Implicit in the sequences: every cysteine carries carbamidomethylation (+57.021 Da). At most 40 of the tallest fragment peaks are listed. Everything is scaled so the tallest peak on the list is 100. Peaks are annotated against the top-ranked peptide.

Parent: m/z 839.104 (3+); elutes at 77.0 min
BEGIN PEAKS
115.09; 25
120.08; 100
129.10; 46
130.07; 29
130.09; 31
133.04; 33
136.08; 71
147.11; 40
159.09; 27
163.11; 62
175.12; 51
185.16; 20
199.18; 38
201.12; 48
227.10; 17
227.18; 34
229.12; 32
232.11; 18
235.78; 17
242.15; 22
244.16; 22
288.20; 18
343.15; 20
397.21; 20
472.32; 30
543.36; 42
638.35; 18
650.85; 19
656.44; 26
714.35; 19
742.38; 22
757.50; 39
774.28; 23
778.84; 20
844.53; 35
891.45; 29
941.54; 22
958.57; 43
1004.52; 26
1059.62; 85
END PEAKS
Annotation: {"immonium C(cam)": 133.04, "y1": 175.12, "b3": 242.15, "y2": 288.20, "int. LPEG": 397.21, "y4": 472.32, "y5": 543.36, "b7": 638.35, "y12-H2O 2+": 650.85, "y6": 656.44, "y7": 757.50, "y8": 844.53, "y9-NH3": 941.54, "y9": 958.57, "y10": 1059.62}
Candidate peptides:
1. GALPEGITSELECVTNSTLAAIIR	90%
Theoretical neutral mass: 2514.3000 Da; Precursor neutral mass: 2514.290 Da; Order not fixed by the main ion series: G1-L3, P4-I7, T8-V14, A21-I22

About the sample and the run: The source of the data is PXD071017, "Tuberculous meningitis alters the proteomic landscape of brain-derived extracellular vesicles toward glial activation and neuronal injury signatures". Sample: Oryctolagus cuniculus. Sample conditions: material: brain-derived extracellular vesicles. The digest was prepared with trypsin. Note that the instrument was Orbitrap Exploris 240.